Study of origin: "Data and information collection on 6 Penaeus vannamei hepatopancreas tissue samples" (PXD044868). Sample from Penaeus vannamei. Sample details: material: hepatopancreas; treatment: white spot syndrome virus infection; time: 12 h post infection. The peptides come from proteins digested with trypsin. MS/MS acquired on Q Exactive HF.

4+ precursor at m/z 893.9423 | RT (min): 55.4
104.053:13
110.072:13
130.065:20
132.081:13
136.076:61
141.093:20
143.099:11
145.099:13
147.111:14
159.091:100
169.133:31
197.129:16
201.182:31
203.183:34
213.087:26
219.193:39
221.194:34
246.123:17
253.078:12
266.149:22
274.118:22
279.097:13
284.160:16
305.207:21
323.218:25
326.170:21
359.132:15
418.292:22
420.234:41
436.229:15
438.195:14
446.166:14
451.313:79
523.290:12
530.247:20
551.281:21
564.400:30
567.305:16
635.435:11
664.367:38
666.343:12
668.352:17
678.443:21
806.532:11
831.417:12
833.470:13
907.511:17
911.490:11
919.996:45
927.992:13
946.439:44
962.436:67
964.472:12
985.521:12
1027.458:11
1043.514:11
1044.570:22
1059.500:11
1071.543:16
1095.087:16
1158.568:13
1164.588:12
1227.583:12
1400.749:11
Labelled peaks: 104.053 (imm. M); 110.072 (imm. H); 136.076 (imm. Y); 159.091 (imm. W); 213.087 (internal PD); 246.123 (internal SW-CO); 274.118 (internal SW); 279.097 (internal YD); 326.170 (internal PDL); 359.132 (internal WGD); 420.234 (b1); 446.166 (internal SWGD); 451.313 (y1); 564.400 (y2); 567.305 (b2); 668.352 (b3); 678.443 (y3); 831.417 (b4); 907.511 (y5); 911.490 (y13-NH3(2+)); 919.996 (y13(2+)); 946.439 (b5); 985.521 (y14(2+)); 1044.570 (y6); 1059.500 (b6); 1071.543 (y16(2+)); 1158.568 (b7); 1164.588 (y17(2+)); 1227.583 (b8-H2O); 1400.749 (y9)
Candidate peptides:
#1 [+304.2054]-DFTYDP[+15.9949]VSWGDMPDLINELHNDNIK[+304.2054] [good, 90%]
#2 [+304.2054]-DFTYDPVSWGDM[+15.9949]PDLINELHNDNIK[+304.2054] [speculative, 10%]
PTMs: an iTRAQ 8-plex tag on the N-terminus, oxidation on P6 and an iTRAQ 8-plex tag on K25
Theoretical neutral mass: 3571.7391 Da
Protein match: Alpha glucosidase (glu, Q9NFY8)
Organism: Penaeus vannamei
Measured neutral mass: 3571.740 Da
Residues whose order the peaks leave open: G10-D11, P13-I16, N17-L19, N21-D22